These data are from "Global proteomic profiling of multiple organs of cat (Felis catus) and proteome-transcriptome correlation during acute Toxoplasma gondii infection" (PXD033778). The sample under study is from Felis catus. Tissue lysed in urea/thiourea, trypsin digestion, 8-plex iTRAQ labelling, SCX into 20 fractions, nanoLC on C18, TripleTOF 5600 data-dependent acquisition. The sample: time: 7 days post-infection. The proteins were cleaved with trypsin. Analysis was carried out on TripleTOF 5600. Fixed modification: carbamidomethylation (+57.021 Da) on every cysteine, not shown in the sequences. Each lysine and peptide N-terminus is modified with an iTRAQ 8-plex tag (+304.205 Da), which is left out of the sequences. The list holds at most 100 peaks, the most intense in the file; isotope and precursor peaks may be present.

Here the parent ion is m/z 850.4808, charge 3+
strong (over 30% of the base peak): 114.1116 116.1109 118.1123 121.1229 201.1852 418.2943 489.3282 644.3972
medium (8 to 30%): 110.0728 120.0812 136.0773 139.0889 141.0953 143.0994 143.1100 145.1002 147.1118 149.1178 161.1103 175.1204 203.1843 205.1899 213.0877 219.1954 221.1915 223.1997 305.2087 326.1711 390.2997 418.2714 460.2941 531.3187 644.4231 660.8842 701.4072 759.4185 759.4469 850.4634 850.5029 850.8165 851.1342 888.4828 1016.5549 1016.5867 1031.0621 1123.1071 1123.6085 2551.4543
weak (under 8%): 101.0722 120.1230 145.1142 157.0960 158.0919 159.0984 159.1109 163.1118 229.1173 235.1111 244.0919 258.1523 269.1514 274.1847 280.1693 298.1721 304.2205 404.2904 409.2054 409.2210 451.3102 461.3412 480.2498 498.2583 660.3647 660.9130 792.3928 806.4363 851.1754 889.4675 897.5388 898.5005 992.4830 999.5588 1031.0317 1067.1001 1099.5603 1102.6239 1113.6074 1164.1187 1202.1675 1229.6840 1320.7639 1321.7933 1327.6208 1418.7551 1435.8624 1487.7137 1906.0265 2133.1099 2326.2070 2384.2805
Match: IAPDLTAQDKEDIASVVR, 99%
Calculated mass: 2548.4322 Da
Precursor error: -4.6 ppm
Intensity explained: 52%
Protein's organism: Felis catus
Neutral mass: 2548.421 Da
Stretches of unproven order: P3-D4, L5-D9, S15-V16
Peak annotations:
mz,ion
114.11,reporter ion
116.11,reporter ion
118.11,reporter ion
121.12,reporter ion
158.09,y1-NH3+
175.12,y1+
274.18,y2+
305.21,intact tag
326.17,internal PDL
390.30,a1+
418.29,b1+
460.29,y4+
461.34,a2+
489.33,b2+
531.32,y5+
644.40,y6+
660.88,y9++
701.41,b4+
759.45,y7+
888.48,y8+
897.54,b6-H2O+
1031.06,y16++
1229.68,b9+
1320.76,y9+
1418.76,y10-NH3+
1906.03,b12+